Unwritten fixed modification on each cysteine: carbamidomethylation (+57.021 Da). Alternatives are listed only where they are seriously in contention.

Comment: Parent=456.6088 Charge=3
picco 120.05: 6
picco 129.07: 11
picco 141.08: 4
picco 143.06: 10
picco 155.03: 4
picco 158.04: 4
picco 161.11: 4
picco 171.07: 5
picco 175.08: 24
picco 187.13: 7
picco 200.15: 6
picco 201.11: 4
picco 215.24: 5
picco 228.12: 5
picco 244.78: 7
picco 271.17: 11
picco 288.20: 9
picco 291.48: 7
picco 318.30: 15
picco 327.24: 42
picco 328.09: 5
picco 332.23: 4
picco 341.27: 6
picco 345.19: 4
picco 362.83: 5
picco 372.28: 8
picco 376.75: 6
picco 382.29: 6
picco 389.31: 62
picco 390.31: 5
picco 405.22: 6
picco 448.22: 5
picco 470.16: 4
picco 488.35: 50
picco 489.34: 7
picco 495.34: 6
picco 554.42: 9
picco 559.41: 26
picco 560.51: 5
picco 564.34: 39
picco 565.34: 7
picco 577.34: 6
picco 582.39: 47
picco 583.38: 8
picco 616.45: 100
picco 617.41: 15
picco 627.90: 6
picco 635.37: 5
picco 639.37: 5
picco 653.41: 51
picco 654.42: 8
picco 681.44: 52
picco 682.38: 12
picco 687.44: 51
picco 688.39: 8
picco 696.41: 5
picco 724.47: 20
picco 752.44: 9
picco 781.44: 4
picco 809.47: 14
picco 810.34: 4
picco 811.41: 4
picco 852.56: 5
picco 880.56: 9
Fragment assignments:
* 175.08 = y1 +R
* 288.20 = y2 +I
* 389.31 = y3 +T
* 488.35 = y4 +V
* 559.41 = y5 +A
* 616.45 = y6 +G
* 687.44 = y7 +A
* 627.90 = y13²⁺
* 171.07 = b2 +LG
* 327.24 = b3 +R
* 681.44 = b7
* 341.27 = b7²⁺
* 752.44 = b8 +A
* 376.75 = b8²⁺
* 809.47 = b9 +G
* 405.22 = b9²⁺
* 880.56 = b10 +A
* 271.17 = y2-NH3
* 372.28 = y3-NH3
* 143.06 = a2
* 390.31 = y3 isotope
* 489.34 = y4 isotope
* 560.51 = y5 isotope
* 617.41 = y6 isotope
* 682.38 = b7 isotope
* 688.39 = y7 isotope
* 810.34 = b9 isotope
Match: LGRPGSIAGAVTIR
Certainty: 99%
Other candidates: nothing close
Calculated mass: 1366.8045 Da
Precursor error: +0.1 ppm
Observed mass: 1366.805 Da
Order taken from the database: P4-I7

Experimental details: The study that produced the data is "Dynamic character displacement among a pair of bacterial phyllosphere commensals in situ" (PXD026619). The study covers Rhizobium sp. Leaf68 and Sphingomonas sp. Leaf257. Proteolytic enzyme: trypsin. Spectra from Orbitrap Fusion, fragmentation method HCD. Fragment tolerance: 0.5 m/z.